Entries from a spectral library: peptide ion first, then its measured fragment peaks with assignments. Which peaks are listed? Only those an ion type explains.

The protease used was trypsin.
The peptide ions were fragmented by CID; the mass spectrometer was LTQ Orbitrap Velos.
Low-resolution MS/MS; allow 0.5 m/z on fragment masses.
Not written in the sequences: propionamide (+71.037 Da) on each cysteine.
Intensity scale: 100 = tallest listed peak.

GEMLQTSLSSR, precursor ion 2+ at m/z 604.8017
• 262.14 → 5 = y2
• 318.02 → 8 = b3
• 349.21 → 15 = y3
• 403.17 → 5 = a4
• 431.15 → 10 = b4
• 462.23 → 8 = y4
• 512.03 → 16 = y9++
• 549.32 → 16 = y5
• 559.13 → 15 = b5
• 595.93 → 100 = parent-H2O++
• 650.33 → 24 = y6
• 651.35 → 10 = y6 M+1
• 660.40 → 6 = b6
• 747.34 → 5 = b7
• 778.38 → 27 = y7
• 779.42 → 11 = y7 M+1
• 860.45 → 9 = b8
• 891.49 → 9 = y8
Confidence: 0.99

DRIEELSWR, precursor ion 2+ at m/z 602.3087
• 254.99 → 2 = b2-NH3
• 272.04 → 2 = b2
• 361.18 → 1 = y2
• 448.21 → 3 = y3
• 514.15 → 5 = b4
• 515.35 → 1 = b4 M+1
• 544.93 → 100 = y8++
• 561.31 → 11 = y4
• 562.34 → 3 = y4 M+1
• 593.56 → 22 = parent-H2O++
• 643.31 → 7 = b5
• 644.25 → 2 = b5 M+1
• 690.40 → 7 = y5
• 691.36 → 2 = y5 M+1
• 756.35 → 4 = b6
• 819.40 → 4 = y6
• 820.41 → 2 = y6 M+1
• 825.40 → 2 = b7-H2O
• 843.39 → 5 = b7
• 844.46 → 2 = b7 M+1
• 932.58 → 7 = y7
• 933.58 → 4 = y7 M+1
• 1029.54 → 5 = b8
• 1030.63 → 2 = b8 M+1
Confidence: 0.99

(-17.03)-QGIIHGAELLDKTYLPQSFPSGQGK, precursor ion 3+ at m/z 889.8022
• 516.89 → 16 = y10++
• 532.35 → 7 = b5
• 573.25 → 15 = y6
• 574.23 → 5 = y6 M+1
• 660.51 → 7 = b7
• 680.69 → 7 = b13++
• 720.30 → 9 = y7
• 762.14 → 9 = b14++
• 789.47 → 15 = b8
• 790.53 → 6 = b8 M+1
• 807.44 → 12 = y8
• 808.51 → 8 = y8 M+1
• 809.58 → 12 = b15-H2O++
• 902.51 → 12 = b9
• 903.46 → 6 = b9 M+1
• 940.28 → 6 = y17++
• 1015.60 → 31 = b10
• 1016.62 → 14 = b10 M+1
• 1032.53 → 100 = y10
• 1033.57 → 41 = y10 M+1
• 1068.89 → 23 = y20++
• 1130.62 → 22 = b11
• 1131.63 → 8 = b11 M+1
• 1137.06 → 5 = y21++
• 1145.65 → 15 = y11
• 1146.71 → 7 = y11 M+1
• 1258.66 → 7 = b12
• 1308.75 → 8 = y12
• 1635.87 → 6 = b15
Confidence: 0.90